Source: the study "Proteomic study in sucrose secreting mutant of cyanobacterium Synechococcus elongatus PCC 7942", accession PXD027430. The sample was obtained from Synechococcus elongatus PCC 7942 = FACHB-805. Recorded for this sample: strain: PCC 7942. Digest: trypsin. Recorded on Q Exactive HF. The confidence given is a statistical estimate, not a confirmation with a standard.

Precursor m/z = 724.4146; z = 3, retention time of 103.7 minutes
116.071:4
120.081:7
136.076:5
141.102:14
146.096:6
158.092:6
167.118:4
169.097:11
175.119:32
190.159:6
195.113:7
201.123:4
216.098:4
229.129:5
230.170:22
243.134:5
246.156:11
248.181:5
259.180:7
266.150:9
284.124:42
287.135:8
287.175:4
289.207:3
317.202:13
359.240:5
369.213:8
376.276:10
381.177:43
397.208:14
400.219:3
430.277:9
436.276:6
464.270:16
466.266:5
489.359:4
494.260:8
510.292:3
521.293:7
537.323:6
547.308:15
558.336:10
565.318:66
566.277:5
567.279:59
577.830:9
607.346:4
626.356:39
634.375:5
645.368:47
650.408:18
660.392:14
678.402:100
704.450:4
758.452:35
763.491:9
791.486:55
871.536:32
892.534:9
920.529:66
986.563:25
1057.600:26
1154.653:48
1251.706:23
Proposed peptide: [+229.1629]-SFTLLEPPADLLSQALAR, near certain
Mods: a TMT 6/10/11-plex tag on the N-terminus; Molecular formula: C96[13C]4H164N23[15N]O29; Theoretical neutral mass: 2170.2201 Da; Precursor mass error: +0.9 ppm; Share of listed intensity explained: 87%; Cleavages seen: 17 of 17; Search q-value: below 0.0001; Source protein: Type IV pilus assembly protein PilM (Synpcc7942_2453, Q31KD6); Measured neutral mass: 2170.222 Da
Interpreted peaks: 120.081 is imm(F) | 141.102 is int PA-CO | 158.092 is y1-NH3 | 167.118 is int PP-CO | 169.097 is int PA | 175.119 is y1 | 195.113 is int PP | 201.123 is int LS | 216.098 is int SQ | 229.129 is y2-NH3 | 230.170 is cleaved tag | 243.134 is int LE | 246.156 is y2 | 266.150 is int PPA | 284.124 is int PAD | 287.135 is int SQA | 289.207 is a1 | 317.202 is b1 | 359.240 is y3 | 381.177 is int PPAD | 397.208 is int PADL | 400.219 is int LSQA | 430.277 is y4 | 436.276 is y8++ | 464.270 is b2 | 494.260 is int PPADL | 510.292 is int PADLL | 537.323 is a3 | 547.308 is b3-H2O | 558.336 is y5 | 565.318 is b3 | 577.830 is y11++ | 607.346 is int PPADLL | 626.356 is y12++ | 645.368 is y6 | 650.408 is a4 | 660.392 is b4-H2O | 678.402 is b4 | 758.452 is y7 | 763.491 is a5 | 791.486 is b5 | 871.536 is y8 | 892.534 is a6 | 920.529 is b6 | 986.563 is y9 | 1057.600 is y10 | 1154.653 is y11 | 1251.706 is y12